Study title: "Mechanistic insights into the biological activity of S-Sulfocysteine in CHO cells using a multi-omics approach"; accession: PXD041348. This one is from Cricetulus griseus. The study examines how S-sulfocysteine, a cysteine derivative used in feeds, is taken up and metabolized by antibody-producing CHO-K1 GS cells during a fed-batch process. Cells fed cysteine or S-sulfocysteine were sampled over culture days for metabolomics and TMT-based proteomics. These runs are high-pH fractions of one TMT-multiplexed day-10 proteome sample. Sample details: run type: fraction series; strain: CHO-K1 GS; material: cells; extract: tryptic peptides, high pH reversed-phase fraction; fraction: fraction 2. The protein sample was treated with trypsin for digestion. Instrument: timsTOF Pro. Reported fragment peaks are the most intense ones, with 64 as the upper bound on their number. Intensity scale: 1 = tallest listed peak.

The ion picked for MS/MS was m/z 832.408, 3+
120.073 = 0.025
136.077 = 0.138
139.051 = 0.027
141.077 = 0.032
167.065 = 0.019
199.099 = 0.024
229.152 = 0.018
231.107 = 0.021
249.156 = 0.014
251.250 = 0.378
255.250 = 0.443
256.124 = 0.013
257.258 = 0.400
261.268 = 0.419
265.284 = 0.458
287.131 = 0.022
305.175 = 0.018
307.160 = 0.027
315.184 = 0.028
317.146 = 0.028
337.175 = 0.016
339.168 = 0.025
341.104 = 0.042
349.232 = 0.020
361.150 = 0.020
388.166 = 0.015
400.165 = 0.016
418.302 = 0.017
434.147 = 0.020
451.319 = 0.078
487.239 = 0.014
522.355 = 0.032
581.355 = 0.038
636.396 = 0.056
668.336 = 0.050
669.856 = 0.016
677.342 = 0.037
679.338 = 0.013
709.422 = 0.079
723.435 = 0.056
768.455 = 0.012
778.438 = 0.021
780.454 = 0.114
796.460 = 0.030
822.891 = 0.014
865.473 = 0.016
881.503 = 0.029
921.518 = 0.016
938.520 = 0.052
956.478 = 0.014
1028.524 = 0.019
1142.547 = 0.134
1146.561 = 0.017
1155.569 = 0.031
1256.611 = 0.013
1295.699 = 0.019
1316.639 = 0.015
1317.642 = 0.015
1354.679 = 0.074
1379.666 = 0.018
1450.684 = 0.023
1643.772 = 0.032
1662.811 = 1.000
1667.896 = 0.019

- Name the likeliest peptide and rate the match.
  (+304.21)-LYQSC(+57.02)ADPTGC(+57.02)GTGSNAK(+304.21) (prob. 0.99)

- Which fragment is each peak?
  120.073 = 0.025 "unassigned"
136.077 = 0.138 "imm Y"
139.051 = 0.027 "unassigned"
141.077 = 0.032 "unassigned"
167.065 = 0.019 "unassigned"
199.099 = 0.024 "unassigned"
229.152 = 0.018 "unassigned"
231.107 = 0.021 "unassigned"
249.156 = 0.014 "unassigned"
251.250 = 0.378 "unassigned"
255.250 = 0.443 "unassigned"
256.124 = 0.013 "unassigned"
257.258 = 0.400 "unassigned"
261.268 = 0.419 "unassigned"
265.284 = 0.458 "unassigned"
287.131 = 0.022 "unassigned"
305.175 = 0.018 "unassigned"
307.160 = 0.027 "unassigned"
315.184 = 0.028 "unassigned"
317.146 = 0.028 "unassigned"
337.175 = 0.016 "unassigned"
339.168 = 0.025 "unassigned"
341.104 = 0.042 "unassigned"
349.232 = 0.020 "unassigned"
361.150 = 0.020 "unassigned"
388.166 = 0.015 "unassigned"
400.165 = 0.016 "unassigned"
418.302 = 0.017 "b1+"
434.147 = 0.020 "unassigned"
451.319 = 0.078 "y1+"
487.239 = 0.014 "unassigned"
522.355 = 0.032 "y2+"
581.355 = 0.038 "b2+"
636.396 = 0.056 "y3+"
668.336 = 0.050 "y11-H2O++"
669.856 = 0.016 "unassigned"
677.342 = 0.037 "y11++"
679.338 = 0.013 "unassigned"
709.422 = 0.079 "b3+"
723.435 = 0.056 "y4+"
768.455 = 0.012 "a4+"
778.438 = 0.021 "b4-H2O+"
780.454 = 0.114 "y5+"
796.460 = 0.030 "b4+"
822.891 = 0.014 "unassigned"
865.473 = 0.016 "unassigned"
881.503 = 0.029 "y6+"
921.518 = 0.016 "unassigned"
938.520 = 0.052 "y7+"
956.478 = 0.014 "b5+"
1028.524 = 0.019 "unassigned"
1142.547 = 0.134 "b7+"
1146.561 = 0.017 "unassigned"
1155.569 = 0.031 "y9+"
1256.611 = 0.013 "y10+"
1295.699 = 0.019 "unassigned"
1316.639 = 0.015 "unassigned"
1317.642 = 0.015 "unassigned"
1354.679 = 0.074 "unassigned"
1379.666 = 0.018 "b10-H2O+"
1450.684 = 0.023 "y12-H2O+"
1643.772 = 0.032 "unassigned"
1662.811 = 1.000 "unassigned"
1667.896 = 0.019 "unassigned"

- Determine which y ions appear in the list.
  y1, y2, y3, y4, y5, y6, y7, y9, y10 and y11.

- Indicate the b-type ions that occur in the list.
  b1, b2, b3, b4, b5 and b7.